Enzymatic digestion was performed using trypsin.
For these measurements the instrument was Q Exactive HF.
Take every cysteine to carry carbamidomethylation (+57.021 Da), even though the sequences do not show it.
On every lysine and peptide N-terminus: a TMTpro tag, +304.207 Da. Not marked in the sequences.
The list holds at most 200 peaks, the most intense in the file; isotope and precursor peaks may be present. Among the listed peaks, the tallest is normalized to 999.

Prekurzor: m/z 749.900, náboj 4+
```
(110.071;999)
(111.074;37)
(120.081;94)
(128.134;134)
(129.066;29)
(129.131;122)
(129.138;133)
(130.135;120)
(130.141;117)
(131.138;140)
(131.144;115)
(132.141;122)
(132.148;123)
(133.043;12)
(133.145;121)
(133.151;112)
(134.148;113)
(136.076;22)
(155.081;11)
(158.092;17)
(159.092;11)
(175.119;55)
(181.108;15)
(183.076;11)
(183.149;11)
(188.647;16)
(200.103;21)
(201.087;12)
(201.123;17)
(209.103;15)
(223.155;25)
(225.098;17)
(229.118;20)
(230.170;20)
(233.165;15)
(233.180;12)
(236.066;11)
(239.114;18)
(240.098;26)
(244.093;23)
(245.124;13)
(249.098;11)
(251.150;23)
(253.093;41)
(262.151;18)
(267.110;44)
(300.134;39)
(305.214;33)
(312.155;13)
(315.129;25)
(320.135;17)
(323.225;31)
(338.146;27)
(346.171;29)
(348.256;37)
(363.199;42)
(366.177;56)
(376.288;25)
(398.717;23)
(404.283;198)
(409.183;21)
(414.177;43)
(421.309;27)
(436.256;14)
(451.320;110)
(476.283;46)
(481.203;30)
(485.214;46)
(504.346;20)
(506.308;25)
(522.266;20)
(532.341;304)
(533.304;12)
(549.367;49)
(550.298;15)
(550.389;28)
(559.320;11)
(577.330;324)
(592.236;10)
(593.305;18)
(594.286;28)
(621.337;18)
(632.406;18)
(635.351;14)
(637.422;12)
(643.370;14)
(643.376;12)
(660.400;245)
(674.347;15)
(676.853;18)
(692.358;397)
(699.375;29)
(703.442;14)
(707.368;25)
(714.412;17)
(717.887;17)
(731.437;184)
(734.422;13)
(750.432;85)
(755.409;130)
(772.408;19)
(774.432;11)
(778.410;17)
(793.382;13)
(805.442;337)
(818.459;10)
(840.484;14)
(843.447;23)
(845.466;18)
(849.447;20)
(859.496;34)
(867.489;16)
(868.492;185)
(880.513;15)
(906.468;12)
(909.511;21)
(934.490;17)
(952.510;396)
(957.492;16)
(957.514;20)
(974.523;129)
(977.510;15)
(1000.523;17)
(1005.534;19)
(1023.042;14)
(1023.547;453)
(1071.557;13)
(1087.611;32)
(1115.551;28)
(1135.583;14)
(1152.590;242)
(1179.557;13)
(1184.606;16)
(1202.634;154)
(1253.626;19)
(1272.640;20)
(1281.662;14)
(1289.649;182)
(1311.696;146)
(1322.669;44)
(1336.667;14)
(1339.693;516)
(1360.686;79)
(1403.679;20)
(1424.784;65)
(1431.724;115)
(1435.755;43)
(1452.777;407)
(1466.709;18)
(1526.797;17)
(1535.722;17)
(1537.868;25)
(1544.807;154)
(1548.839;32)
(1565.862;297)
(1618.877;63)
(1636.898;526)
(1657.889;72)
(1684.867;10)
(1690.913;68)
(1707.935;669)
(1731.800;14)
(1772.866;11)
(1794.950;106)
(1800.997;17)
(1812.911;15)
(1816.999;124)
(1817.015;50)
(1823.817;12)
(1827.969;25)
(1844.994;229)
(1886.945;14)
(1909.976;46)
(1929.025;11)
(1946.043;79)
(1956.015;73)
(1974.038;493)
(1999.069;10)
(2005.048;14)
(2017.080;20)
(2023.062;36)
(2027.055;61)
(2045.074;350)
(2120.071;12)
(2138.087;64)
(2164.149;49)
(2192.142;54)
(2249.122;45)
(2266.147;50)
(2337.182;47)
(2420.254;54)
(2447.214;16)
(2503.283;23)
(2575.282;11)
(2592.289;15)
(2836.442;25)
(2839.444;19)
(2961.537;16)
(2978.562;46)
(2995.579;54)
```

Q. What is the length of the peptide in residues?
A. 24 residues.

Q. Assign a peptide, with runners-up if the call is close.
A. VQQAQDLDHIIAAHEAFLDTITSR (very high)

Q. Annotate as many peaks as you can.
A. 175.119: y(1); 262.151: y(2); 363.199: y(3); 476.283: y(4); 577.330: y(5); 692.358: y(6); 805.442: y(7); 952.510: y(8); 1023.547: y(9); 1152.590: y(10); 1289.649: y(11); 1360.686: y(12); 1431.724: y(13); 1544.807: y(14); 1657.889: y(15); 1794.950: y(16); 1909.976: y(17); 2023.062: y(18); 2138.087: y(19); 2266.147: y(20); 2337.182: y(21); 404.283: b(1); 532.341: b(2); 660.400: b(3); 731.437: b(4); 859.496: b(5); 974.523: b(6); 1087.611: b(7); 1202.634: b(8); 1339.693: b(9); 1452.777: b(10); 1565.862: b(11); 1636.898: b(12); 1707.935: b(13); 1844.994: b(14); 1974.038: b(15); 2045.074: b(16); 1023.042: b(16)++; 2192.142: b(17); 2420.254: b(19); 158.092: y(1)-NH3; 245.124: y(2)-NH3; 346.171: y(3)-NH3; 559.320: y(5)-H2O; 674.347: y(6)-H2O; 1005.534: y(9)-H2O; 1526.797: y(14)-H2O; 2005.048: y(18)-H2O; 2120.071: y(19)-H2O; 2249.122: y(20)-NH3; 2447.214: y(22)-H2O; 2575.282: y(23)-H2O; 643.376: b(3)-NH3; 714.412: b(4)-NH3; 957.492: b(6)-NH3; 1322.669: b(9)-NH3; 1435.755: b(10)-NH3; 717.887: b(10)-H2O++; 1548.839: b(11)-NH3; 774.432: b(11)-H2O++; 1618.877: b(12)-H2O; 1690.913: b(13)-NH3; 845.466: b(13)-H2O++; 1827.969: b(14)-NH3; 1956.015: b(15)-H2O; 2027.055: b(16)-H2O; 2503.283: b(20)-H2O; 376.288: a(1); 504.346: a(2); 632.406: a(3); 703.442: a(4); 1311.696: a(9); 1424.784: a(10); 1537.868: a(11); 1816.999: a(14); 1946.043: a(15); 2017.080: a(16); 2164.149: a(17); 181.108: internal AH-CO; 183.076: internal EA-H2O; 200.103: internal QA; 201.087: internal EA; 201.123: internal DL-CO; 209.103: internal AH; 223.155: internal HI-CO; 225.098: internal DH-CO; 229.118: internal DL; 239.114: internal HE-CO; 244.093: internal QD; 249.098: internal HE-H2O; 251.150: internal HI; 253.093: internal DH; 267.110: internal HE; 315.129: internal AQD; 320.135: internal AHE-H2O; 338.146: internal AHE; 366.177: internal LDH; 409.183: internal AAHE; 481.203: internal DLDH; 485.214: internal HEAF; 110.071: Imm-H; 120.081: Imm-F; 305.214: whole tag; 128.134: reporter; 129.131: reporter; 129.138: reporter; 130.135: reporter; 130.141: reporter; 131.138: reporter; 131.144: reporter; 132.141: reporter; 132.148: reporter; 133.145: reporter; 133.151: reporter; 134.148: reporter; 111.074: Imm-H 13C
Probably co-isolated: HGAEPLPSEDENCTLVEVTEEEVENSVK (5+), giving 451.320: y(1); 550.389: y(2); 637.422: y(3); 699.375: b(4); 909.511: b(6); 1466.709: b(11)